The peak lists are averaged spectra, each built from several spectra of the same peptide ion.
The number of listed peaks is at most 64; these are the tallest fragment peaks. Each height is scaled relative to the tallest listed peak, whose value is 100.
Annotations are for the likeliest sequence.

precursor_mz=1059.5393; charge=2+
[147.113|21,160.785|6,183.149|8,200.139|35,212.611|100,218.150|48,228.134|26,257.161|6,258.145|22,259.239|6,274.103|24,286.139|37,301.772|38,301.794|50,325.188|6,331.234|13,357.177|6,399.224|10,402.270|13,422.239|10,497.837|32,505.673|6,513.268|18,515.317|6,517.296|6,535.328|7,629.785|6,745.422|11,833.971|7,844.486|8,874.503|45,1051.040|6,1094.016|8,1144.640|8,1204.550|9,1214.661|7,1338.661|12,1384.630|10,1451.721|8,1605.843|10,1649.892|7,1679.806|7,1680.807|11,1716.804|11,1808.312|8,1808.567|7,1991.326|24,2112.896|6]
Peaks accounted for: 147.11 [y1+], 218.15 [y2+], 331.23 [y3+], 402.27 [y4+], 517.30 [y5+], 228.13 [b2+], 357.18 [b3+], 513.27 [b5+], 1716.80 [b15+], 200.14 [a2+], 286.14 [int(EGV)], 399.22 [int(LEGV)]
ID: NLEGVDLEFRDEALDAIAK - fairly confident, 90%
Molecular formula: C92H148N24O33; Bond coverage: 8 of 18; Protein match: ATP-dependent Clp protease ATP-binding subunit ClpX (clpX, P0A6H1); Protein's organism: Escherichia coli; Order not fixed by the main ion series: N1-L2, G4-V5, D6-L14

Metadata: The material is from Escherichia coli. Fragmentation was carried out by HCD.